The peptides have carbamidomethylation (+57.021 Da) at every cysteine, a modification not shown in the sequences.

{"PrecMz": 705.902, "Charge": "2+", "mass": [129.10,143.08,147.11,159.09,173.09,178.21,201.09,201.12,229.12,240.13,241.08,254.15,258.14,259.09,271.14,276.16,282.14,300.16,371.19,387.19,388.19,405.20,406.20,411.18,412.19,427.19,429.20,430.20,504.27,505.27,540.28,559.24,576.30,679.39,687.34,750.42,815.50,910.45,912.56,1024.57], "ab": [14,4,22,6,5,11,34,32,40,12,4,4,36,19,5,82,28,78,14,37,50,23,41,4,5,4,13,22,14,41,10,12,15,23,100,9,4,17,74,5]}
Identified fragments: 147.11 is y1 +K, 815.50 is y7, 912.56 is y8 +P, 229.12 is b2 +DI, 300.16 is b3 +A, 371.19 is b4 +A, 129.10 is y1-18, 282.14 is b3-18, 201.12 is a2, 271.14 is AAQ internal, 427.19 is PSQN internal, 540.28 is PSQNI internal
Putative peptide: DIAAQPSQNILLK
P(correct): 0.99
Close rivals: none
Molecular formula: C62H107N17O20
Calculated mass: 1409.7878 Da
Explained intensity: 33%
Cleavages seen: 6 of 12
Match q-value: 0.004
Taxon: Trichoplusia ni
Neutral mass: 1409.789 Da

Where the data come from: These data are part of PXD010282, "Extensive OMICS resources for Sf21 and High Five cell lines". The study's record names Spodoptera frugiperda and Trichoplusia ni. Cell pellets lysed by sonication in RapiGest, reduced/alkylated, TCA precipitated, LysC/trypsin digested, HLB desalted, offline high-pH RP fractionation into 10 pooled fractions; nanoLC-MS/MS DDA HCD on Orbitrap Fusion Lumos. Digestion enzyme: trypsin. Fragment m/z values are singly charged equivalents where a charge could be assigned, and as recorded otherwise.